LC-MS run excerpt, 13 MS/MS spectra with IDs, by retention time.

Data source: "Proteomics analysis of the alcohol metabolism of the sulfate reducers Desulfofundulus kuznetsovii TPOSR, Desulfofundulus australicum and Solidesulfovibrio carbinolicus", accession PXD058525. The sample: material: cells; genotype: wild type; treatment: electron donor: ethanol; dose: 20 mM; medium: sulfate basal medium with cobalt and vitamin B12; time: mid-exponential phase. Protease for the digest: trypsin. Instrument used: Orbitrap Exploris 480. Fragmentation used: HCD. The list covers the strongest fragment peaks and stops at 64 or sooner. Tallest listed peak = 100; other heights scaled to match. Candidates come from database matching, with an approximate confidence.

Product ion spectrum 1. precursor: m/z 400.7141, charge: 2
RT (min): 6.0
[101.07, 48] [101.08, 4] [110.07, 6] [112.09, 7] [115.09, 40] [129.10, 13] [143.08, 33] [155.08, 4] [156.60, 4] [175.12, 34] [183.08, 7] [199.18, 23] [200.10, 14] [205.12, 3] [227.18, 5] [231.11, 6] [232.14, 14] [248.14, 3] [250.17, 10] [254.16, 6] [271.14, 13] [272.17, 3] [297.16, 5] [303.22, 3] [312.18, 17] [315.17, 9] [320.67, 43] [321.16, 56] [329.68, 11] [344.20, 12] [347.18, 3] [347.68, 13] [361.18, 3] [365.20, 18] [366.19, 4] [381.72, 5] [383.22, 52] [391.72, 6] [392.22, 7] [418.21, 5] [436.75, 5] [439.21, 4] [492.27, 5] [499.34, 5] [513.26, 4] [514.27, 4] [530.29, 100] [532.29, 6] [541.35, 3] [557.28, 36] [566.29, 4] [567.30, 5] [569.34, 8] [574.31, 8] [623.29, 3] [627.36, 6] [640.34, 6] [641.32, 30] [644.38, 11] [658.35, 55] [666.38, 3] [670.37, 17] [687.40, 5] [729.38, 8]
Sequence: AAQFAHR (99%)
Assigned peaks: 101.07 = immonium Q | 110.07 = immonium H | 112.09 = immonium R-NH3 | 115.09 = a2 | 143.08 = b2 | 175.12 = y1 | 200.10 = internal AQ | 271.14 = b3 | 312.18 = y2 | 321.16 = y5-NH3++ | 329.68 = y5++ | 347.18 = internal AQF | 365.20 = y6++ | 366.19 = y3-NH3 | 383.22 = y3 | 418.21 = b4 | 513.26 = y4-NH3 | 530.29 = y4 | 641.32 = y5-NH3 | 658.35 = y5 | 729.38 = y6

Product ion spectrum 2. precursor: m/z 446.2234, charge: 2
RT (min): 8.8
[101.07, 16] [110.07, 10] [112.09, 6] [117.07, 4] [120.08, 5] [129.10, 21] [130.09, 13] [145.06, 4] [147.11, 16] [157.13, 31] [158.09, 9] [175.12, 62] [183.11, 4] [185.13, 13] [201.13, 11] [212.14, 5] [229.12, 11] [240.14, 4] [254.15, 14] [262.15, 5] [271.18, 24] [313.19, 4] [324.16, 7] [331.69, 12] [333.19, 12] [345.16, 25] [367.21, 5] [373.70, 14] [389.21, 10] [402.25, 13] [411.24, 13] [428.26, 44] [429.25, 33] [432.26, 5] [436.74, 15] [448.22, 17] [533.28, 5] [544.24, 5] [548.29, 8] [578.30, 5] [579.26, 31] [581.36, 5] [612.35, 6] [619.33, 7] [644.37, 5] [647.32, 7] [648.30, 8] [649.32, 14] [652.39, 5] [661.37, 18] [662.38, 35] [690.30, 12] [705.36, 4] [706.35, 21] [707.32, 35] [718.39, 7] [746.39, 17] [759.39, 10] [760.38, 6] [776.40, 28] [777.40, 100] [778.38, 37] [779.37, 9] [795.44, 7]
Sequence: LAQMDASR (99%)
Assigned peaks: 101.07 = immonium Q | 112.09 = immonium R-NH3 | 157.13 = a2 | 158.09 = y1-NH3 | 175.12 = y1 | 185.13 = b2 | 262.15 = y2 | 313.19 = b3 | 333.19 = y3 | 345.16 = y6-H2O++ | 448.22 = y4 | 579.26 = y5 | 690.30 = y6-NH3 | 707.32 = y6

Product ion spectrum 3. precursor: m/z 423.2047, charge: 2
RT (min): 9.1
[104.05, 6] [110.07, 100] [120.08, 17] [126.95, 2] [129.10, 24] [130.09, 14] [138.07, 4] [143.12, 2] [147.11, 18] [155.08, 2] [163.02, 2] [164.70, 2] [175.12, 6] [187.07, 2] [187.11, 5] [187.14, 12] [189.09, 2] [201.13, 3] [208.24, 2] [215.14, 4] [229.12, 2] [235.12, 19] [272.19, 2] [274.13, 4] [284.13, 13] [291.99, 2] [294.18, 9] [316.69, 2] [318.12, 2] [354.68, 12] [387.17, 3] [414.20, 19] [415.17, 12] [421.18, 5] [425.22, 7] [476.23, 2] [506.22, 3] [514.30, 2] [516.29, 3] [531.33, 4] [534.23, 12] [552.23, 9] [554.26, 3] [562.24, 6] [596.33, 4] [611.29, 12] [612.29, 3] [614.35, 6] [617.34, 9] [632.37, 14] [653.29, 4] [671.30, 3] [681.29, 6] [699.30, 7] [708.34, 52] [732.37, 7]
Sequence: HPGEMFK (99%)
Assigned peaks: 104.05 = immonium M | 110.07 = immonium H | 120.08 = immonium F | 129.10 = y1-H2O | 130.09 = y1-NH3 | 147.11 = y1 | 155.08 = internal PG | 187.07 = internal GE | 235.12 = b2 | 274.13 = b3-H2O | 284.13 = internal PGE | 294.18 = y2 | 318.12 = internal GEM | 354.68 = y6++ | 414.20 = precursor-H2O++ | 415.17 = internal PGEM | 421.18 = b4 | 425.22 = y3 | 552.23 = b5 | 554.26 = y4 | 562.24 = internal PGEMF | 611.29 = y5 | 671.30 = a6 | 681.29 = b6-H2O | 699.30 = b6 | 708.34 = y6

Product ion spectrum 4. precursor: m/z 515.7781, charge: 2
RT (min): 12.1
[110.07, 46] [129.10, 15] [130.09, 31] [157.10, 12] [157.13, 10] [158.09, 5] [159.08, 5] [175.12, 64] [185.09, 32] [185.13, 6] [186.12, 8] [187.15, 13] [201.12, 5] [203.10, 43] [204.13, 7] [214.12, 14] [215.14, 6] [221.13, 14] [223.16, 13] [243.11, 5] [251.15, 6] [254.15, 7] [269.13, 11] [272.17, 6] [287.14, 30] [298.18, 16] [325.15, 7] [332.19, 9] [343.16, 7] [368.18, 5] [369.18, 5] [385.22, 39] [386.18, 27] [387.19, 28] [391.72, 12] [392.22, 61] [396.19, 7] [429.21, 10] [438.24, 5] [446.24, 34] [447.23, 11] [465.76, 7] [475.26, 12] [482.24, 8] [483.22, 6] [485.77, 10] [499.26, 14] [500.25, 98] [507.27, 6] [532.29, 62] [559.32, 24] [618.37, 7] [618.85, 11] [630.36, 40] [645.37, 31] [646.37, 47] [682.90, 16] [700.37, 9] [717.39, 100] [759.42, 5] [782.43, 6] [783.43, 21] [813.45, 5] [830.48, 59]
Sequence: TFHIGGTAAR (90%)
Assigned peaks: 110.07 = immonium H | 158.09 = y1-NH3 | 221.13 = a2 | 391.72 = y8++ | 532.29 = y6 | 645.37 = y7 | 782.43 = y8

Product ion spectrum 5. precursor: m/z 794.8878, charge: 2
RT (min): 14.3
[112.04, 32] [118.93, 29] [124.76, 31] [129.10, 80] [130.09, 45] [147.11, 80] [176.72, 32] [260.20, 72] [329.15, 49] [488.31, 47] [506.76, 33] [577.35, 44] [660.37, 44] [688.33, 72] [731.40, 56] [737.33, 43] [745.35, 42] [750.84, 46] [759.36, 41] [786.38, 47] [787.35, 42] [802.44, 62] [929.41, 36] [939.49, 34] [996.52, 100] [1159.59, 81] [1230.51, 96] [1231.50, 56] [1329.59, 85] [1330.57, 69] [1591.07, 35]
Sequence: VNDTYGHAAGDEVLK (99%)
Assigned peaks: 129.10 = y1-H2O | 130.09 = y1-NH3 | 147.11 = y1 | 260.20 = y2 | 329.15 = b3 | 488.31 = y4 | 660.37 = y6 | 688.33 = y13++ | 731.40 = y7 | 745.35 = y14++ | 786.38 = precursor-NH3++ | 787.35 = b7 | 802.44 = y8 | 929.41 = b9 | 939.49 = y9 | 996.52 = y10 | 1159.59 = y11 | 1230.51 = b12 | 1329.59 = b13

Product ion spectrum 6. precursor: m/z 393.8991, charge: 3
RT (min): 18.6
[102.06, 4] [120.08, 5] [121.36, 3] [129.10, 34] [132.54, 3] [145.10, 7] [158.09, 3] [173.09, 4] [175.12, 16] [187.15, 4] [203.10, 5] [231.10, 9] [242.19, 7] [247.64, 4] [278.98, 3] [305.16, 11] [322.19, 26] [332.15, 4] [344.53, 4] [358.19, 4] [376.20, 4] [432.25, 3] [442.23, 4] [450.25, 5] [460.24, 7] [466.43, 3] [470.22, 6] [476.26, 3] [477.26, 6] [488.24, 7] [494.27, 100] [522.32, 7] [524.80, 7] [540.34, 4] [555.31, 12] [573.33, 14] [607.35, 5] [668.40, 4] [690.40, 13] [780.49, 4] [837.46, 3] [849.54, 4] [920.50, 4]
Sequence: LKTETLTAFR (98%)
Assigned peaks: 102.06 = immonium E | 120.08 = immonium F | 145.10 = internal TA-CO | 158.09 = y1-NH3 | 173.09 = internal TA | 175.12 = y1 | 203.10 = internal TE-CO | 231.10 = internal TE | 242.19 = b2 | 247.64 = y4++ | 305.16 = y2-NH3 | 322.19 = y2 | 376.20 = y3-NH3 | 460.24 = internal KTET | 476.26 = y4-H2O | 477.26 = y4-NH3 | 494.27 = y4 | 524.80 = y9-H2O++ | 555.31 = b5-H2O | 573.33 = b5 | 607.35 = y5 | 668.40 = b6-H2O | 690.40 = y6-H2O | 837.46 = y7 | 920.50 = y8-H2O

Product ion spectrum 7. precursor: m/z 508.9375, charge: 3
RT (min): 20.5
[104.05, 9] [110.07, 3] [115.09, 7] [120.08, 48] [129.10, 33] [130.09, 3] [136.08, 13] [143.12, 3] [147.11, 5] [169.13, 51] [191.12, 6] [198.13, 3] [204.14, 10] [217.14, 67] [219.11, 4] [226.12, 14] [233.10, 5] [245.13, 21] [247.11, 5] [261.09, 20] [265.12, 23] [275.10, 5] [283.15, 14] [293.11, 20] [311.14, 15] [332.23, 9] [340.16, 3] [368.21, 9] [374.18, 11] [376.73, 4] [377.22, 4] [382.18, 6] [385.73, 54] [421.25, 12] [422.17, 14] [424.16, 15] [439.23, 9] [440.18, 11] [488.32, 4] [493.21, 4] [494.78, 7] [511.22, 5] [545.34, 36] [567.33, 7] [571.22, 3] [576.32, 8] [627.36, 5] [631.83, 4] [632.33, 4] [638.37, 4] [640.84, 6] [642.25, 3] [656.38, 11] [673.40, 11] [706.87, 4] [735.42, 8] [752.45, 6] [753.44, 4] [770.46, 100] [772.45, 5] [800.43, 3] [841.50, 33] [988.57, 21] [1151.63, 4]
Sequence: IMEYFAPQGGVKGK (99%)
Assigned peaks: 104.05 = immonium M | 120.08 = immonium F | 129.10 = y1-H2O | 130.09 = y1-NH3 | 136.08 = immonium Y | 147.11 = y1 | 191.12 = internal FA-CO | 198.13 = internal PQ-CO | 204.14 = y2 | 217.14 = a2 | 219.11 = internal FA | 226.12 = internal PQ | 233.10 = internal ME-CO | 245.13 = b2 | 261.09 = internal ME | 265.12 = internal EY-CO | 275.10 = internal EY-H2O | 283.15 = internal YF-CO | 293.11 = internal EY | 311.14 = internal YF | 332.23 = y3 | 340.16 = internal PQGG | 374.18 = b3 | 382.18 = internal YFA | 385.73 = y8++ | 421.25 = y9++ | 422.17 = internal EYF-H2O | 424.16 = internal MEY | 439.23 = internal PQGGV | 440.18 = internal EYF | 488.32 = y5 | 494.78 = y10++ | 511.22 = internal EYFA | 545.34 = y6 | 567.33 = internal PQGGVK | 571.22 = internal MEYF | 576.32 = y11++ | 631.83 = y12-H2O++ | 632.33 = y12-H2O++ 13C | 640.84 = y12++ | 656.38 = y7-NH3 | 673.40 = y7 | 753.44 = y8-NH3 | 770.46 = y8 | 841.50 = y9 | 988.57 = y10 | 1151.63 = y11

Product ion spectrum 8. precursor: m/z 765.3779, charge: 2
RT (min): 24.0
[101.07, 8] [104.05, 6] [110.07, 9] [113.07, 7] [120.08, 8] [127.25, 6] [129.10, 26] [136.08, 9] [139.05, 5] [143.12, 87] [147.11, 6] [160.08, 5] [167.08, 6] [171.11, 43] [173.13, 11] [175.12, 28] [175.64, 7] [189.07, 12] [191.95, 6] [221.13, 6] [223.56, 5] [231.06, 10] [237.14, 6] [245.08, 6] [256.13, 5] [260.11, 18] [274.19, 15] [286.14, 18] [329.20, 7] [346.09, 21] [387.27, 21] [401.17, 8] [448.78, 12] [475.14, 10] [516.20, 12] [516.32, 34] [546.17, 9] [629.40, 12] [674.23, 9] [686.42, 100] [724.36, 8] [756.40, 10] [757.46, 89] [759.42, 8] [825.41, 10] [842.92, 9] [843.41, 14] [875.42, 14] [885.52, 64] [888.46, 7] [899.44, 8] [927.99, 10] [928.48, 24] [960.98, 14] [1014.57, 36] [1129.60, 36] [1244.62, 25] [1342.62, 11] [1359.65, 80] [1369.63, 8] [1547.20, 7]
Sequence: AVDDDEQAGIEIVR (99%)
Assigned peaks: 101.07 = immonium Q | 143.12 = a2 | 171.11 = b2 | 175.12 = y1 | 231.06 = internal DD | 245.08 = internal DE | 274.19 = y2 | 286.14 = b3 | 346.09 = internal DDD | 387.27 = y3 | 401.17 = b4 | 475.14 = internal DDDE | 516.20 = b5 | 516.32 = y4 | 629.40 = y5 | 686.42 = y6 | 757.46 = y7 | 885.52 = y8 | 1014.57 = y9 | 1129.60 = y10 | 1244.62 = y11 | 1342.62 = y12-NH3 | 1359.65 = y12

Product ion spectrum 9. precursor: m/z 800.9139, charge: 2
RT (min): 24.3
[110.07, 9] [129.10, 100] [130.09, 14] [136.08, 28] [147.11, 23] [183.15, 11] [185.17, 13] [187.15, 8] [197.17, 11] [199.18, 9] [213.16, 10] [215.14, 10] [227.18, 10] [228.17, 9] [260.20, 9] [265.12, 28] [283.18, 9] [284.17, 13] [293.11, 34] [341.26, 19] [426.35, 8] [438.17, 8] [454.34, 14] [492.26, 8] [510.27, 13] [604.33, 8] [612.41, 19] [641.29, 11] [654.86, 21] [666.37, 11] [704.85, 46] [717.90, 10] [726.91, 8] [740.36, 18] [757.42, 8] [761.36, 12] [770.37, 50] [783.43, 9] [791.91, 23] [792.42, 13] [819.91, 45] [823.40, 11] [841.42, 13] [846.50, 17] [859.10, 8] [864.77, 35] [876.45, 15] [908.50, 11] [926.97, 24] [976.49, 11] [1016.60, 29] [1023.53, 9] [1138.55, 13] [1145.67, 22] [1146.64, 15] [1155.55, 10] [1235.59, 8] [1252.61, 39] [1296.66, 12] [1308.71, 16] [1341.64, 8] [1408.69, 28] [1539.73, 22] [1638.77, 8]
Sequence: EYYEGLTEKVEIK (90%)
Assigned peaks: 129.10 = y1-H2O | 130.09 = y1-NH3 | 136.08 = immonium Y | 147.11 = y1 | 260.20 = y2 | 265.12 = a2 | 293.11 = b2 | 438.17 = b3-H2O | 654.86 = y11++ | 791.91 = precursor-H2O++ | 846.50 = y7 | 1016.60 = y9 | 1308.71 = y11 | 1341.64 = b11
Another precursor seems to contribute: KVIISAPGKNEDVTIVMGVNDDELRPEHK [z=4] - 228.17 = b2 | 284.17 = y2 | 341.26 = b3 | 454.34 = b4 | 510.27 = y4 | 612.41 = b6 | 666.37 = y5 | 908.50 = y7 | 1023.53 = y8 | 1138.55 = y9 | 1408.69 = y12 | 1539.73 = y13

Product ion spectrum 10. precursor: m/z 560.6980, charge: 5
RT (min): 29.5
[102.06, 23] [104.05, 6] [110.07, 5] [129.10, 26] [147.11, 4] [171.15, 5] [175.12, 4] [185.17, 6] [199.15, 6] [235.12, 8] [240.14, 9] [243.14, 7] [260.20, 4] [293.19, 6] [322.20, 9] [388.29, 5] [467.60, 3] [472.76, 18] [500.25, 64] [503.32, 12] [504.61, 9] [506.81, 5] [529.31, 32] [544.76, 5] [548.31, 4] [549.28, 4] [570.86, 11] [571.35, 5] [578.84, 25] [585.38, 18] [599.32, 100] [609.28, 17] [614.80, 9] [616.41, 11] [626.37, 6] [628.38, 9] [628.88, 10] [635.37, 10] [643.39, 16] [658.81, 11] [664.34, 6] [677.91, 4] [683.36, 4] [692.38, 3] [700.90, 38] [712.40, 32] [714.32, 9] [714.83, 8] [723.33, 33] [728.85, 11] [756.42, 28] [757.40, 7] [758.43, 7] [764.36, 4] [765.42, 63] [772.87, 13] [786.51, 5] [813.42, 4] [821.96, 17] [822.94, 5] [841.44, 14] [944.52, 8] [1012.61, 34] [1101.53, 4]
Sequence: HPSQMVHVGDEVEVVVLSVDPDKKR (99%)
Assigned peaks: 102.06 = immonium E | 104.05 = immonium M | 110.07 = immonium H | 175.12 = y1 | 235.12 = b2 | 322.20 = y5++ | 472.76 = y8++ | 529.31 = y9++ | 544.76 = b10++ | 578.84 = y10++ | 609.28 = b11++ | 626.37 = y5-NH3 | 628.38 = y11++ | 628.88 = y11++ 13C | 643.39 = y5 | 658.81 = b12++ | 677.91 = y12++ | 723.33 = b13++ | 758.43 = y6 | 772.87 = b14++ | 944.52 = y8
Another precursor seems to contribute: RIDDVLEMEKPEGLIDKLK [z=4] - 147.11 = y1 | 260.20 = y2 | 388.29 = y3 | 500.25 = b4 | 503.32 = y4 | 599.32 = b5 | 616.41 = y5 | 712.40 = b6 | 786.51 = y7 | 841.44 = b7 | 1012.61 = y9 | 1101.53 = b9

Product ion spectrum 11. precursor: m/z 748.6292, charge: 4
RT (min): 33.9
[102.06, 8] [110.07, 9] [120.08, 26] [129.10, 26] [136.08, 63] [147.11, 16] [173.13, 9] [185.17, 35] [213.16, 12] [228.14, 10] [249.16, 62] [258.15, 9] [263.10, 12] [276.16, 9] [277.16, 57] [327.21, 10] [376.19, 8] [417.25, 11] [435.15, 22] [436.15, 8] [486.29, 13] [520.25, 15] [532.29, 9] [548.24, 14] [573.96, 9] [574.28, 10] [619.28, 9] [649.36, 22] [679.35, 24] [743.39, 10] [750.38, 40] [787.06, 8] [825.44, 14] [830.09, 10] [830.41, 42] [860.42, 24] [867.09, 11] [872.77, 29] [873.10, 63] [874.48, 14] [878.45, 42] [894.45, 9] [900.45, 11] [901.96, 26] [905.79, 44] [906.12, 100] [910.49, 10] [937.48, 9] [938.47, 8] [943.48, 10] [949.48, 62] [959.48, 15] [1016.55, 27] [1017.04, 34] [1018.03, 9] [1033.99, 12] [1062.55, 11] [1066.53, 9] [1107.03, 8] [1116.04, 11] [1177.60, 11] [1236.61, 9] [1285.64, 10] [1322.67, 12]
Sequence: YLVQELGRDPTPEEIAERMDYPLEK (90%)
Assigned peaks: 102.06 = immonium E | 129.10 = y1-H2O | 136.08 = immonium Y | 147.11 = y1 | 249.16 = a2 | 258.15 = y2-H2O | 276.16 = y2 | 277.16 = b2 | 486.29 = y4 | 573.96 = y14+++ | 649.36 = y5 | 787.06 = y20+++ | 860.42 = y14++ | 872.77 = y22+++ | 873.10 = y22+++ 13C | 905.79 = y23+++ | 906.12 = b23+++ | 943.48 = y24+++ | 959.48 = y16++

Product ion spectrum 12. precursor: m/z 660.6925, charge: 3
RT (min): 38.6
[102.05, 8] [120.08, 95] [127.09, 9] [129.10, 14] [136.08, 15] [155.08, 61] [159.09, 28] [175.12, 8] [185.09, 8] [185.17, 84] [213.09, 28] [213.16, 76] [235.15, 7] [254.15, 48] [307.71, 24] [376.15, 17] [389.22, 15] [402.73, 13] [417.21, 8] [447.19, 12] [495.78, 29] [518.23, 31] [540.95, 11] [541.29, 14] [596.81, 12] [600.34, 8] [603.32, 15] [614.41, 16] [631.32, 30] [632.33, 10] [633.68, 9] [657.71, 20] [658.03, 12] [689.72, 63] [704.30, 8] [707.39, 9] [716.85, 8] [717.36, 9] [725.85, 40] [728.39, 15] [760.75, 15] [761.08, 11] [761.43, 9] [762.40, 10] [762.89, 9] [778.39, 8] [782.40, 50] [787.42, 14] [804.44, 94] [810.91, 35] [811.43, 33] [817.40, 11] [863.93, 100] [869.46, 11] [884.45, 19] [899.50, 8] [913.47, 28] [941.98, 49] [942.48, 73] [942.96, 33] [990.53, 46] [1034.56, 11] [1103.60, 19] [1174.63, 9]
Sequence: VLFPDYAALWPGKFNNK (90%)
Assigned peaks: 120.08 = immonium F | 129.10 = y1-H2O | 136.08 = immonium Y | 159.09 = immonium W | 185.17 = a2 | 213.16 = b2 | 376.15 = internal PDY | 402.73 = y7++ | 447.19 = internal PDYA | 518.23 = internal PDYAA | 540.95 = y14+++ | 541.29 = y14+++ 13C | 631.32 = internal PDYAAL | 707.39 = y6 | 717.36 = b6-H2O | 787.42 = y7-NH3 | 804.44 = y7 | 810.91 = y14++ | 884.45 = y15++ | 990.53 = b9 | 1103.60 = y9

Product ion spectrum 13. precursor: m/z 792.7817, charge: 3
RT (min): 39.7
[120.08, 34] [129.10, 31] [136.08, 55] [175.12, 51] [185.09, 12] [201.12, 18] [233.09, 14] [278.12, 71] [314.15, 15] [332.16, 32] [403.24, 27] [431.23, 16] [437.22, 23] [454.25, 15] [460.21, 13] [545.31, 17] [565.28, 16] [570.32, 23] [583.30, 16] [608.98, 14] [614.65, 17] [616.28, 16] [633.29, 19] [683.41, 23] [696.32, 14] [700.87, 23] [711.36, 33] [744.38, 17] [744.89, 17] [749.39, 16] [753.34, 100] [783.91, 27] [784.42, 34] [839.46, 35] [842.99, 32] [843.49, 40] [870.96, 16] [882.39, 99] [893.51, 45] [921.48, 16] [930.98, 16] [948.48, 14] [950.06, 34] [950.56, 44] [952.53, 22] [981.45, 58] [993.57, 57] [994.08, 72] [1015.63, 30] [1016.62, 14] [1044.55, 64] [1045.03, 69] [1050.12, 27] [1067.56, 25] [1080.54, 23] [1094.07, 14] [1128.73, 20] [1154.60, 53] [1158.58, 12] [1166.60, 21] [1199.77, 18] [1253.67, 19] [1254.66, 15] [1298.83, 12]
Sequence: YNLSLTGDDVVALGKTILKAER (90%)
Assigned peaks: 136.08 = immonium Y | 175.12 = y1 | 278.12 = b2 | 749.39 = b7 | 842.99 = y16++ | 843.49 = y16++ 13C | 893.51 = y17++ | 950.06 = y18++ | 950.56 = y18++ 13C | 993.57 = y19++ | 1015.63 = y9 | 1050.12 = y20++ | 1298.83 = y12
Another precursor seems to contribute: VGKEGVITVEEAKGMETTLDVVEGMQFDR [z=4] - 437.22 = y3 | 565.28 = y4 | 683.41 = b7 | 696.32 = y5 | 753.34 = y6 | 882.39 = y7